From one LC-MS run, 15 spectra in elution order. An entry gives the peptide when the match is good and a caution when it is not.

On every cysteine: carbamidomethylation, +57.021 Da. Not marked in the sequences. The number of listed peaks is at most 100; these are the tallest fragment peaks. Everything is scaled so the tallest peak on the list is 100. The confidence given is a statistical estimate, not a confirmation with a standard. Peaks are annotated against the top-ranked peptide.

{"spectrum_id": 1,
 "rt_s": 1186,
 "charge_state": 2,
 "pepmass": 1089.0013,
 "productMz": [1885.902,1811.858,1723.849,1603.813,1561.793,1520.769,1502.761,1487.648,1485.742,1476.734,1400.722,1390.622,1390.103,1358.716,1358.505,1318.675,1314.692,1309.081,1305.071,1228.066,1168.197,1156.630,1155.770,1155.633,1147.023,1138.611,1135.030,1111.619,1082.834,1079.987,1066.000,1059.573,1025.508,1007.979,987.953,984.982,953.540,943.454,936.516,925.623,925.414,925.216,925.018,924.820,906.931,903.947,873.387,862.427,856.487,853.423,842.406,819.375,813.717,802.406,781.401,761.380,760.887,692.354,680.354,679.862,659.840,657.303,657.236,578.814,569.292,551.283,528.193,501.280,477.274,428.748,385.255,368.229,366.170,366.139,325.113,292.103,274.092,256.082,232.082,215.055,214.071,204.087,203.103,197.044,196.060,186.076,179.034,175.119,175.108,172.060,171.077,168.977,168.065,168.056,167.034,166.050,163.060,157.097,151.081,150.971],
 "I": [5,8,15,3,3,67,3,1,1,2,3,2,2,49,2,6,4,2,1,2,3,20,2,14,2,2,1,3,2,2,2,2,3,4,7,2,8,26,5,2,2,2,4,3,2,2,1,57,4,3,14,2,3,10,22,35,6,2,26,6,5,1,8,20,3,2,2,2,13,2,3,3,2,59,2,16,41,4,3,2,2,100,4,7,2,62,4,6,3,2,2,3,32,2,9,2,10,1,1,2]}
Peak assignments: 168.065 HexNAc-2H2O; 175.108 a2; 175.119 y1; 186.076 HexNAc-H2O; 203.103 b2; 204.087 HexNAc; 274.092 NeuAc-H2O; 292.103 NeuAc; 366.139 HexHexNAc; 368.229 y3-NH3; 385.255 y3; 428.748 y8^2; 477.274 y9^2; 528.193 Hex2HexNAc; 569.292 PPTTAT internal; 657.236 HexHexNAcNeuAc; 679.862 Y1^2; 856.487 y8; 936.516 y9-NH3; 953.540 y9; 1155.633 Y0; 1156.630 Y0 iso1; 1358.716 Y1
Leading candidate: TTPPTTATPIR, carrying O-linked sugar of composition HexNAc2Hex2NeuAc1 (+1021.360 Da) at an undetermined site (0.90)

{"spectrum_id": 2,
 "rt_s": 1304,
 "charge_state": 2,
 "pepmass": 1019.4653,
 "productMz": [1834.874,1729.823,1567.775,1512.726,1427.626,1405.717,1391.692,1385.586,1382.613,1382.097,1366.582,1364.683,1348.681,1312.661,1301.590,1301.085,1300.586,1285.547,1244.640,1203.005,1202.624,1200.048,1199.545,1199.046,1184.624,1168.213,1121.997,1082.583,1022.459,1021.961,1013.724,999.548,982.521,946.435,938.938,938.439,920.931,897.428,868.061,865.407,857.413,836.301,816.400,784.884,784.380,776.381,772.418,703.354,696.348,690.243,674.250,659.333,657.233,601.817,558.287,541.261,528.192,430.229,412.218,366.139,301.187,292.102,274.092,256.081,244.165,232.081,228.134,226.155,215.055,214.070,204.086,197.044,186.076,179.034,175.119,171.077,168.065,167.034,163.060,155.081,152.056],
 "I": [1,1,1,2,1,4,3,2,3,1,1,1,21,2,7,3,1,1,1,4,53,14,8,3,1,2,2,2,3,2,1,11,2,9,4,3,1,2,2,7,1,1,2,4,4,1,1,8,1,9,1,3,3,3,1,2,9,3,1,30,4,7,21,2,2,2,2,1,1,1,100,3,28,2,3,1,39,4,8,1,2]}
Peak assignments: 155.081 GP internal; 168.065 HexNAc-2H2O; 186.076 HexNAc-H2O; 204.086 HexNAc; 226.155 y2-H2O; 228.134 b2; 244.165 y2; 301.187 y3; 366.139 HexHexNAc; 412.218 y4-H2O; 430.229 y4; 528.192 Hex2HexNAc; 541.261 y5-NH3; 558.287 y5; 601.817 Y1^2; 659.333 y6; 703.354 Y2^2; 772.418 y7; 776.381 Y2+Fuc^2; 784.380 Y3^2; 784.884 Y3^2 iso1; 865.407 Y4^2; 946.435 Y5^2; 999.548 Y0; 1202.624 Y1; 1348.681 Y1+Fuc; 1729.823 Y4
Leading candidate: LNITQEGPK carrying about 1038 Da of N-glycan of unsettled composition (0.90)

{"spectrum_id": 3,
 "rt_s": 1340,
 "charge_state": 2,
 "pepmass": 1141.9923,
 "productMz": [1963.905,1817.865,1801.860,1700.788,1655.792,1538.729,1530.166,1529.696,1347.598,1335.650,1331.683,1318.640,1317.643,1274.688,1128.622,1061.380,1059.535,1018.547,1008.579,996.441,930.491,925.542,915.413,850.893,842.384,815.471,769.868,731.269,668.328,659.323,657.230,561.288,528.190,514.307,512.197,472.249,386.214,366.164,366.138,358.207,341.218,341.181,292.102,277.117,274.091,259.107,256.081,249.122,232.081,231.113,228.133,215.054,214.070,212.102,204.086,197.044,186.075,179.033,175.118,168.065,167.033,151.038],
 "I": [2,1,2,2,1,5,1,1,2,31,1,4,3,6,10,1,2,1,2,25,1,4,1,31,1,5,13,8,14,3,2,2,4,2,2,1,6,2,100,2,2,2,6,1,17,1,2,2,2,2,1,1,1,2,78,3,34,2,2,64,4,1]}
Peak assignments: 168.065 HexNAc-2H2O; 175.118 y1; 186.075 HexNAc-H2O; 204.086 HexNAc; 212.102 PN internal; 249.122 a2; 259.107 b2-H2O; 274.091 NeuAc-H2O; 277.117 b2; 292.102 NeuAc; 366.138 HexHexNAc; 386.214 y3; 514.307 y4; 657.230 HexHexNAcNeuAc; 668.328 Y0^2; 769.868 Y1^2; 815.471 y7; 930.491 y8; 1059.535 y9; 1335.650 Y0; 1538.729 Y1
Leading candidate: EFEDSTLKPNR with O-linked sugar of composition HexNAc1Hex1NeuAc2 (+947.323 Da) (unlocalised) (0.90)

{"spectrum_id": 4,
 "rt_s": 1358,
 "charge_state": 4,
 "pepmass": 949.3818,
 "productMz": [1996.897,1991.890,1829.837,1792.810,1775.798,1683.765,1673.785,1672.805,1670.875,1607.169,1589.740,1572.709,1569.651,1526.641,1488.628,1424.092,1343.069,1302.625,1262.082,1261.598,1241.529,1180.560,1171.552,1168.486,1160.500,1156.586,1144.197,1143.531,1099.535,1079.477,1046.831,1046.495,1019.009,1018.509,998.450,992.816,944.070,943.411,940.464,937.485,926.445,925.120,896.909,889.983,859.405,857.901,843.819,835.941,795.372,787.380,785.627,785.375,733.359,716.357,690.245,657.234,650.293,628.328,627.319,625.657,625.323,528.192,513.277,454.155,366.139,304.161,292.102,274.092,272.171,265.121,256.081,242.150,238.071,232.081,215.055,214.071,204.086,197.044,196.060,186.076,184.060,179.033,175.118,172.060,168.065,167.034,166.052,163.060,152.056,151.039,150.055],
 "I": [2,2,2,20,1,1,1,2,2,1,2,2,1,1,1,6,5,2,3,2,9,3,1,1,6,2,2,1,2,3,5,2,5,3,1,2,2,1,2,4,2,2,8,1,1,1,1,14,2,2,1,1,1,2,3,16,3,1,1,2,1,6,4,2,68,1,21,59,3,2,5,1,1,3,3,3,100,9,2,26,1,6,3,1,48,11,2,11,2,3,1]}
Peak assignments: 168.065 HexNAc-2H2O; 175.118 y1; 186.076 HexNAc-H2O; 204.086 HexNAc; 242.150 b2; 274.092 NeuAc-H2O; 292.102 NeuAc; 304.161 y2; 366.139 HexHexNAc; 528.192 Hex2HexNAc; 650.293 y5; 657.234 HexHexNAcNeuAc; 795.372 Y0^2; 859.405 y7-H2O; 896.909 Y1^2; 998.450 Y2^2; 1079.477 Y3^2; 1160.500 Y4^2; 1241.529 Y5^2; 1589.740 Y0; 1792.810 Y1
Leading candidate: LQNNENN(+2204.77)ISCVER (0.90)
Mods: an N-glycan of composition HexNAc4Hex5NeuAc2 on N7 | Monoisotopic mass: 3793.4988 Da | Intensity explained: 68% | Cleavages seen: 4 of 12 | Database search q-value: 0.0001

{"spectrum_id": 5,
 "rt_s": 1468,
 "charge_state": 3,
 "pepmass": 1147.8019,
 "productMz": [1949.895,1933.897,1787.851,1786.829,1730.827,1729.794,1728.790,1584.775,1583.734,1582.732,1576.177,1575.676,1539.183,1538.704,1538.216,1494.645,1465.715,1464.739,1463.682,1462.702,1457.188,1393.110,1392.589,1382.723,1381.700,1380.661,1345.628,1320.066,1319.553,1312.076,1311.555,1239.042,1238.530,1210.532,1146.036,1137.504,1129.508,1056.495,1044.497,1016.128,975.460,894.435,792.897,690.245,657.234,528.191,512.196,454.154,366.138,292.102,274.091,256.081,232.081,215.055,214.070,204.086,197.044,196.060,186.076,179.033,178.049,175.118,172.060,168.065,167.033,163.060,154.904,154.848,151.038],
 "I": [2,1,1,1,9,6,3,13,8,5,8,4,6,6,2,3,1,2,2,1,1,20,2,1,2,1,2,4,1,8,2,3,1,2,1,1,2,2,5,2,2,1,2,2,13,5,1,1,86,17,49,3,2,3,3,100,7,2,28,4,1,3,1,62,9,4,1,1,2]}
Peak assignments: none made
Leading candidate: not identified

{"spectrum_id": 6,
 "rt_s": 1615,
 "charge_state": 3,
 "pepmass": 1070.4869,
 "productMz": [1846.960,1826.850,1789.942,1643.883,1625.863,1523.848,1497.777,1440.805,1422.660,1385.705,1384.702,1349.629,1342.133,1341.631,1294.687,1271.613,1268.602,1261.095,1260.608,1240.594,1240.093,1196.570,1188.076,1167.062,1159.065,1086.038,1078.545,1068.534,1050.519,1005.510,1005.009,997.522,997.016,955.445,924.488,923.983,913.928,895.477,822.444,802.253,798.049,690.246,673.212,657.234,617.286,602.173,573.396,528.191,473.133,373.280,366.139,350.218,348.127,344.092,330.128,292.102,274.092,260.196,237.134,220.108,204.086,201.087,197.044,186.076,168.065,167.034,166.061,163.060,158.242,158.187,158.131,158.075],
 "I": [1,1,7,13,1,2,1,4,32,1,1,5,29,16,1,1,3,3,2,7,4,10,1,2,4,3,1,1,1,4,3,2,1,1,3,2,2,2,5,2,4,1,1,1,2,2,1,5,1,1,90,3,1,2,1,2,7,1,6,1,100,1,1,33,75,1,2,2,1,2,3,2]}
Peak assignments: 168.065 HexNAc-2H2O; 186.076 HexNAc-H2O; 204.086 HexNAc; 237.134 b2; 260.196 y2; 350.218 b3; 366.139 HexHexNAc; 373.280 y3; 528.191 Hex2HexNAc; 573.396 y5; 822.444 Y1^2; 895.477 Y1+Fuc^2; 923.983 Y2^2; 924.488 Y2^2 iso1; 955.445 b9; 997.016 Y2+Fuc^2; 997.522 Y2+Fuc^2 iso1; 1005.009 Y3^2; 1005.510 Y3^2 iso1; 1050.519 b10-H2O; 1068.534 b10; 1086.038 Y4^2; 1167.062 Y5^2; 1294.687 b12; 1440.805 Y0; 1643.883 Y1; 1789.942 Y1+Fuc; 1846.960 Y2
Leading candidate: VHINTTSDSILLK with an N-glycan of about 1769 Da, composition not settled (0.90)

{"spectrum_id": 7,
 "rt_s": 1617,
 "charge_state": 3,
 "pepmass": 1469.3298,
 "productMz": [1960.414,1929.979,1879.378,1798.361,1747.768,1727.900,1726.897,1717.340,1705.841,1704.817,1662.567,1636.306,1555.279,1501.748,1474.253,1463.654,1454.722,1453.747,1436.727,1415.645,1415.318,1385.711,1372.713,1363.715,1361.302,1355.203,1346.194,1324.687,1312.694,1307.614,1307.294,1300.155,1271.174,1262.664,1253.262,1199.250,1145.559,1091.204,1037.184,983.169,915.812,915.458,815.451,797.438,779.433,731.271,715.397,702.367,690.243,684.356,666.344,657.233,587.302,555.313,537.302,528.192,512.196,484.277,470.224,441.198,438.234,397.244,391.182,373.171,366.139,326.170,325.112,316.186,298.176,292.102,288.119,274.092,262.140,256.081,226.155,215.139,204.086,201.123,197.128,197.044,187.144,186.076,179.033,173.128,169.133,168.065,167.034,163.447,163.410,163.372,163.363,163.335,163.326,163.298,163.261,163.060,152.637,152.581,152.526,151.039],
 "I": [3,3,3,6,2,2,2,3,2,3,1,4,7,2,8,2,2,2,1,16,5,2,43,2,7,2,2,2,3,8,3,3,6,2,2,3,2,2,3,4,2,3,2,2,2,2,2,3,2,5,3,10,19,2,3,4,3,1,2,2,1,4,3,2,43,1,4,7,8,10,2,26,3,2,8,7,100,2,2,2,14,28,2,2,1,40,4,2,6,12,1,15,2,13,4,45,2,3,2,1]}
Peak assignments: 168.065 HexNAc-2H2O; 173.128 TV-CO internal; 186.076 HexNAc-H2O; 187.144 a2; 197.128 b2-H2O; 201.123 TV internal; 204.086 HexNAc; 215.139 b2; 226.155 PK internal; 262.140 y2; 288.119 SAE internal; 298.176 b3-H2O; 316.186 b3; 326.170 PVE internal; 366.139 HexHexNAc; 373.171 y3-H2O; 391.182 y3; 397.244 b4-H2O; 441.198 PVED internal; 484.277 b5-H2O; 528.192 Hex2HexNAc; 555.313 b6-H2O; 587.302 y5; 684.356 b7-H2O; 702.367 b7; 715.397 y6; 797.438 b8-H2O; 815.451 b8; 983.169 Y2^3; 1037.184 Y3^3; 1091.204 Y4^3; 1271.174 Y0^2; 1372.713 Y1^2; 1474.253 Y2^2; 1501.748 y14; 1555.279 Y3^2; 1636.306 Y4^2; 1717.340 Y5^2; 1726.897 y16; 1727.900 y16 iso1
Leading candidate: TITVSAELPKPSISSNNSKPVEDK plus an N-glycan near 1865 Da; its composition is open (0.90)

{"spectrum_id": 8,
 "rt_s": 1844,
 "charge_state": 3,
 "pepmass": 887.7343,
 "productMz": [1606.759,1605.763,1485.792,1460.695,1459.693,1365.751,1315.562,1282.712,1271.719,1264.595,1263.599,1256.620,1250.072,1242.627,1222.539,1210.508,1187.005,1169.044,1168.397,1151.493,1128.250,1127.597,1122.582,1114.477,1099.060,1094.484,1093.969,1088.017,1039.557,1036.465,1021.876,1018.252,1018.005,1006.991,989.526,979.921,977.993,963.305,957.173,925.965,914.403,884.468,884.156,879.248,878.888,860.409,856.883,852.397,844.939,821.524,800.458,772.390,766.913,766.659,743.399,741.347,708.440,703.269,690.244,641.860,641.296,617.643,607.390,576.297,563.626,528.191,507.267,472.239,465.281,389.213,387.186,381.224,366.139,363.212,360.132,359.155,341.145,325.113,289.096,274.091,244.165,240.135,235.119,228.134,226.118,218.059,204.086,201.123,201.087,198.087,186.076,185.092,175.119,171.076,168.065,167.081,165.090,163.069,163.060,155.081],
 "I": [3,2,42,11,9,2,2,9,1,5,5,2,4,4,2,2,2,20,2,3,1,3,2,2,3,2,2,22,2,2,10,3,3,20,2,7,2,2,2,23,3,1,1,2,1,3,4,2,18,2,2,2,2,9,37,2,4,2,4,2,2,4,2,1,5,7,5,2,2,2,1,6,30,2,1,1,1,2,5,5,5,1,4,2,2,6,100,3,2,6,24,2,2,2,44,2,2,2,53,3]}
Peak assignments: 168.065 HexNAc-2H2O; 186.076 HexNAc-H2O; 201.087 b2; 204.086 HexNAc; 228.134 NI internal; 235.119 HP internal; 244.165 y2; 363.212 y3-H2O; 366.139 HexHexNAc; 381.224 y3; 465.281 TLIH internal; 528.191 Hex2HexNAc; 563.626 Y2^3; 607.390 y5; 617.643 Y3^3; 641.860 Y0^2; 708.440 y6; 743.399 Y1^2; 772.390 b7-NH3; 821.524 y7; 844.939 Y2^2; 925.965 Y3^2; 1006.991 Y4^2; 1039.557 b9; 1088.017 Y5^2; 1282.712 Y0; 1485.792 Y1
Leading candidate: AEFN(+1378.48)ITLIHPK (0.90)
Mods: an N-glycan of composition HexNAc2Hex6 on N4 | Monoisotopic mass: 2660.1838 Da | Intensity explained: 60% | Cleavages seen: 6 of 10 | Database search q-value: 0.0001

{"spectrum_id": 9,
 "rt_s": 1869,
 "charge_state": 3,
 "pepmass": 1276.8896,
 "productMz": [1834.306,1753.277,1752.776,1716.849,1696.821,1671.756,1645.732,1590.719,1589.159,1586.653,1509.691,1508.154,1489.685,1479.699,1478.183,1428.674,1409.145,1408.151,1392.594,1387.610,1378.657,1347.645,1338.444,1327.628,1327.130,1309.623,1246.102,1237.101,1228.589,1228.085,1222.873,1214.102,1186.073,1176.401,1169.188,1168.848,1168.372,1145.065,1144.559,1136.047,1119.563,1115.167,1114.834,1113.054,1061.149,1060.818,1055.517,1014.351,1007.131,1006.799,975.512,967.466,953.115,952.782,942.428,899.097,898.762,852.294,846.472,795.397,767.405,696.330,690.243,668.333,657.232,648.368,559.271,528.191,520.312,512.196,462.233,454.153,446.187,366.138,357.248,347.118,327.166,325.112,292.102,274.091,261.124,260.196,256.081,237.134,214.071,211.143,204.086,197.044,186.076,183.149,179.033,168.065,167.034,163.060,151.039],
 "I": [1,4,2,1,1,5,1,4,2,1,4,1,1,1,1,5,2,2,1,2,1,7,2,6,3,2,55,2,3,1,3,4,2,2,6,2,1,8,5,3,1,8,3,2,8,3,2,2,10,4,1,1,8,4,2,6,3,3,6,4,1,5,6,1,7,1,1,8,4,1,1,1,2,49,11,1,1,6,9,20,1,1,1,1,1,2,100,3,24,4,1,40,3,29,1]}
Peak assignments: 168.065 HexNAc-2H2O; 183.149 PI-CO internal; 186.076 HexNAc-H2O; 204.086 HexNAc; 211.143 PI internal; 237.134 HV internal; 260.196 y2; 261.124 M(+15.99)L internal; 327.166 PTGA internal; 347.118 b4; 357.248 y3; 366.138 HexHexNAc; 446.187 b5; 520.312 y4; 528.191 Hex2HexNAc; 559.271 b6; 648.368 y6; 668.333 a7; 696.330 b7; 767.405 a8; 795.397 b8; 846.472 y8; 898.762 Y2^3; 899.097 Y2^3 iso1; 942.428 b9; 952.782 Y3^3; 953.115 Y3^3 iso1; 975.512 y9; 1006.799 Y4^3; 1007.131 Y4^3 iso1; 1055.517 b10; 1060.818 Y5^3; 1061.149 Y5^3 iso1; 1119.563 y11; 1144.559 Y0^2; 1145.065 Y0^2 iso1; 1246.102 Y1^2; 1347.645 Y2^2; 1378.657 b14-CH4SO; 1428.674 Y3^2; 1509.691 Y4^2; 1590.719 Y5^2
Leading candidate: DSSGVIHVM(+15.99)LNGSEPTGAYPIK, glycosylated (about 1541 Da of glycan, composition uncertain) (0.90)

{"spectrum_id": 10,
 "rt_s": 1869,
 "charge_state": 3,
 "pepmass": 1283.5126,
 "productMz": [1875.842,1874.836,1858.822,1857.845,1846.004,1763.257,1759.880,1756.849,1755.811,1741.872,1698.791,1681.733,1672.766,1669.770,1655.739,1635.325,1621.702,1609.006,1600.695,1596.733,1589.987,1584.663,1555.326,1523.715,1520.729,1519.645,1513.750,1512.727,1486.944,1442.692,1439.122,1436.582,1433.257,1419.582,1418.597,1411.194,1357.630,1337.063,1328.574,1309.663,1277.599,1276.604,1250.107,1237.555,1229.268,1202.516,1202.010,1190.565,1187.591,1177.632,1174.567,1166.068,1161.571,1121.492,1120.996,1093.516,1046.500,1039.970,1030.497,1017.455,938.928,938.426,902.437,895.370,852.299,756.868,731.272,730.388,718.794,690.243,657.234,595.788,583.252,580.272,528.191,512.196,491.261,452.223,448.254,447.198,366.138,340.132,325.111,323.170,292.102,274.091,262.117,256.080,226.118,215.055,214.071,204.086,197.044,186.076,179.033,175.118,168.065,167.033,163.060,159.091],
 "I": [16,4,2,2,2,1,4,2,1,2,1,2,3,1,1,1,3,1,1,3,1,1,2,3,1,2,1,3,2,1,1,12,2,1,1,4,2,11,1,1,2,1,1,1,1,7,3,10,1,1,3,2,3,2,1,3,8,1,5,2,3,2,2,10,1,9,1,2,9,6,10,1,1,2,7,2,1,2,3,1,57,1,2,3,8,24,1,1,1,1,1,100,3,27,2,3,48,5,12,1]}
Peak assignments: none made
Leading candidate: unassigned

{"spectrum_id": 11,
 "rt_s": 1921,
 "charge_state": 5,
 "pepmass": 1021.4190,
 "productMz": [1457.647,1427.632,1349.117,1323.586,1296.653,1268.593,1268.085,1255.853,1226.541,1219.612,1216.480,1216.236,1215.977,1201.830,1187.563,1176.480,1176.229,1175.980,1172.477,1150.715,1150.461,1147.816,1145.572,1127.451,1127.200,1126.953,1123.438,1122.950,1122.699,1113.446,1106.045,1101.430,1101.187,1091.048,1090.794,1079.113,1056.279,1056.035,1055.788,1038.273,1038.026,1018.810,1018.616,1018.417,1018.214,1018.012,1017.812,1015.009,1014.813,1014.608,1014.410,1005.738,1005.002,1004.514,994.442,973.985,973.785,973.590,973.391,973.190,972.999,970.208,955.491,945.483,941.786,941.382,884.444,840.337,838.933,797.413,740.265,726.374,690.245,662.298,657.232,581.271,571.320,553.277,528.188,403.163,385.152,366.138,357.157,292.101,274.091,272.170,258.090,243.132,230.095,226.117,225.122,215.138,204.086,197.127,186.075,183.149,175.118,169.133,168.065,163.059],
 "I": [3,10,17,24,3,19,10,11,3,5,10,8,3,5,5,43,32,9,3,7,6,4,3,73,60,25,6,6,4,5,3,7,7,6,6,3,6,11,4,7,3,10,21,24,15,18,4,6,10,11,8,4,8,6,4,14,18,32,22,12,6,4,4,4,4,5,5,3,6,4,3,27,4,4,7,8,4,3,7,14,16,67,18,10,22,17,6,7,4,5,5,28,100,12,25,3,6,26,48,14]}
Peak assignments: none made
Leading candidate: not identified

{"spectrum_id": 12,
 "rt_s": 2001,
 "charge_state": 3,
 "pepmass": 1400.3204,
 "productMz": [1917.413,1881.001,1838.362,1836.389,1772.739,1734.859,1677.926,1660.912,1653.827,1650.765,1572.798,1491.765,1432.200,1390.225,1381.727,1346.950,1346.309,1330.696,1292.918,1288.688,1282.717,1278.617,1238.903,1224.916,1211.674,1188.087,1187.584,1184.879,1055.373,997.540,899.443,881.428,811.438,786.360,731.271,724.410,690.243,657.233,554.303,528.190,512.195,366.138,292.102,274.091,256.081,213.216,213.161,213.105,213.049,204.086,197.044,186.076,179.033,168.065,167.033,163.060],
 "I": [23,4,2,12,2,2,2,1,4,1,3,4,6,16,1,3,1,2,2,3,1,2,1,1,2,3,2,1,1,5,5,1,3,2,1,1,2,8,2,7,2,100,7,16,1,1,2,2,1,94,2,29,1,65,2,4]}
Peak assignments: 168.065 HexNAc-2H2O; 186.076 HexNAc-H2O; 204.086 HexNAc; 366.138 HexHexNAc; 528.190 Hex2HexNAc; 554.303 y5; 724.410 y7; 786.360 b8; 811.438 y8; 881.428 b9-H2O; 899.443 b9; 997.540 y10; 1211.674 y12; 1282.717 y13; 1288.688 Y0^2; 1390.225 Y1^2; 1491.765 Y2^2; 1572.798 Y3^2; 1653.827 Y4^2; 1660.912 y17-NH3; 1677.926 y17; 1734.859 Y5^2
Leading candidate: GVVTDEQGIPIANATISVSGINHGVK carrying about 1623 Da of N-glycan of unsettled composition (0.90)

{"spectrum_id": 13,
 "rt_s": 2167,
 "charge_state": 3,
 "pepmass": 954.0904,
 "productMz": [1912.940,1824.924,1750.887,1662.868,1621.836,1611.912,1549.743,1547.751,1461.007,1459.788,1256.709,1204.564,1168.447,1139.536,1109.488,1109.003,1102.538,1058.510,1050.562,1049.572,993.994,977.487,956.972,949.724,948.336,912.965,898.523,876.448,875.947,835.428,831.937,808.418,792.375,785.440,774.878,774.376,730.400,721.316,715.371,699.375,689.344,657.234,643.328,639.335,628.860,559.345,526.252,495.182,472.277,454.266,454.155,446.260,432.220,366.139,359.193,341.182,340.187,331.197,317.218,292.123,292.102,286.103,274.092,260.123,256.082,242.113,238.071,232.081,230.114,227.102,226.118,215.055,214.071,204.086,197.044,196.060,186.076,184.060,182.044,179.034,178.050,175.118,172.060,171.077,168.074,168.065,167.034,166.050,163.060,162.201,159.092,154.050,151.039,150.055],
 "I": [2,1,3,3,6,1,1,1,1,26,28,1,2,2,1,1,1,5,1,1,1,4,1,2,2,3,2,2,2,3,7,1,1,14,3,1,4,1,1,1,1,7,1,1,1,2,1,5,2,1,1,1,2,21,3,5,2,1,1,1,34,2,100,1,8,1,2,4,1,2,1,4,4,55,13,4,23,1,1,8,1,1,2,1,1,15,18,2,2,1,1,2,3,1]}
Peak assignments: 168.065 HexNAc-2H2O; 186.076 HexNAc-H2O; 204.086 HexNAc; 227.102 PE internal; 242.113 b3-H2O; 260.123 b3; 274.092 NeuAc-H2O; 292.102 NeuAc; 317.218 y3; 331.197 a4; 340.187 IPE internal; 341.182 b4-H2O; 359.193 b4; 366.139 HexHexNAc; 446.260 y4; 454.266 b5-H2O; 472.277 b5; 526.252 PEIEG internal; 559.345 y5; 628.860 Y0^2; 639.335 PEIEGI internal; 657.234 HexHexNAcNeuAc; 730.400 Y1^2; 785.440 y7; 898.523 y8; 1256.709 Y0; 1459.788 Y1
Leading candidate: SATVIPEIEGIK with O-linked sugar of composition HexNAc2Hex2NeuAc3 (+1603.551 Da) (unlocalised) (0.90)

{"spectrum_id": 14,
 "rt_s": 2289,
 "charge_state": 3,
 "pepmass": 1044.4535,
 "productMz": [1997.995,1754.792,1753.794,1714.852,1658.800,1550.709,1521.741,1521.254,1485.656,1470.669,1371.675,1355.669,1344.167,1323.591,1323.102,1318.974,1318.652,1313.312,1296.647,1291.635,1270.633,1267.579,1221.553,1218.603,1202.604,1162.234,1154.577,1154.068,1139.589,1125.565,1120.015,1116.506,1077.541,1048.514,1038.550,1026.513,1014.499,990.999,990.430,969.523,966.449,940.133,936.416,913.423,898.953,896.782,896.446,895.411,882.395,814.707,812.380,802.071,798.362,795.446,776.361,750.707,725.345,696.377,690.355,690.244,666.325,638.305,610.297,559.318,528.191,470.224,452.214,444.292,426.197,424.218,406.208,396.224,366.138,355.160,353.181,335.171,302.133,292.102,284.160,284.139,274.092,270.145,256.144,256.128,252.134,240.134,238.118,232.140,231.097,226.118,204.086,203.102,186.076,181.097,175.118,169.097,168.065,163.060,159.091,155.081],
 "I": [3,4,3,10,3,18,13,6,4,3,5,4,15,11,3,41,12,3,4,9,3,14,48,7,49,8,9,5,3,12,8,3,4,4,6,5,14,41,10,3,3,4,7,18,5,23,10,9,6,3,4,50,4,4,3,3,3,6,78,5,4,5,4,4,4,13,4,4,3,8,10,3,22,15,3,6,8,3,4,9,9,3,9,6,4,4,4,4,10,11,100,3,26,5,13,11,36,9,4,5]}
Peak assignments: 159.091 imm(W); 168.065 HexNAc-2H2O; 175.118 y1; 186.076 HexNAc-H2O; 204.086 HexNAc; 232.140 y2; 284.160 b3-H2O; 366.138 HexHexNAc; 444.292 y4; 528.191 Hex2HexNAc; 559.318 y5; 696.377 y6; 795.446 y7; 814.707 Y1^3; 882.395 Y2^3; 936.416 Y3^3; 990.430 Y4^3; 1038.550 y9; 1120.015 Y0^2; 1139.589 y10; 1221.553 Y1^2; 1270.633 y11; 1323.102 Y2^2; 1371.675 y12
Leading candidate: VTTYCNETMTGWVHDVLGR, glycosylated (about 892 Da of glycan, composition uncertain) (0.90)

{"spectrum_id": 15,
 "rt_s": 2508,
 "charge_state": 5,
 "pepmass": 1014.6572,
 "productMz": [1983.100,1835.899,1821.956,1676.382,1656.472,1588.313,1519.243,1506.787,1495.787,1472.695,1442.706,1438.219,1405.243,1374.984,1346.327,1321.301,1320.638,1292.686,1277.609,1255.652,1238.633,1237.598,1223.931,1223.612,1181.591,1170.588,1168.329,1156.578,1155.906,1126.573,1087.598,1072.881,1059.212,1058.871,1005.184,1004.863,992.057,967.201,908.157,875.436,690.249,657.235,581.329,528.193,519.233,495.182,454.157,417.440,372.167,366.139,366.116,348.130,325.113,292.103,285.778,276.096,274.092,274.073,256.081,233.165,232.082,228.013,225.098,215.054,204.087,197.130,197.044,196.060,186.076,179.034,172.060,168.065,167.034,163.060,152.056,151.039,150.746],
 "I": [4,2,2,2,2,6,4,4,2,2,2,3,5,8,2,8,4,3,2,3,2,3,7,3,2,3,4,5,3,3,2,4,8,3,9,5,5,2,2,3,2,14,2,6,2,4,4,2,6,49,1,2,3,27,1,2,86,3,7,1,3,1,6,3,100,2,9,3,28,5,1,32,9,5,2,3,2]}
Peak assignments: none made
Leading candidate: unassigned

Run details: The peptides result from digestion with trypsin. Precursor fragmentation: HCD.